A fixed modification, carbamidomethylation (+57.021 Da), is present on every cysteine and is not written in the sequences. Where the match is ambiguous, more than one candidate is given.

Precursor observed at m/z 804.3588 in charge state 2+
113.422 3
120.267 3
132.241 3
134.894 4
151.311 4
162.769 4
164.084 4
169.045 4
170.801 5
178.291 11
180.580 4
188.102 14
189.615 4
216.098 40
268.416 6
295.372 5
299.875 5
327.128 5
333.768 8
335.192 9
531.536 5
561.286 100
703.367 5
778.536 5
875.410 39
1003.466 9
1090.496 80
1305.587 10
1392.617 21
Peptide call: NTSSQSQGDAAPESTK
Match confidence: very high
Theoretical neutral mass: 1606.7071 Da
Share of listed intensity explained: 76%
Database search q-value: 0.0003
Protein: Kinetochore-associated protein 1 (Kntc1, Q8C3Y4)
Location: 1472-1487
Organism: Mus musculus
Neutral mass: 1606.703 Da
Order not fixed by the main ion series: N1-T2, S4-Q5, G8-A11, P12-E13, S14-K16
Labelled peaks:
335.192  y3
561.286  y5
875.410  y9
1003.466  y10
1090.496  y11
1305.587  y13
1392.617  y14
216.098  b2
188.102  a2

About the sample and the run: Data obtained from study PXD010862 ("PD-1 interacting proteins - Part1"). The sample material stems from Mus musculus. The sample: material: CD4+ effector T cells; extract: Strep-Tactin affinity purification of PD-1 complexes. Digest: trypsin. The peptides were measured on Orbitrap Fusion Lumos. Multiply charged fragments may be listed at their singly charged m/z, since the data were charge-deconvoluted.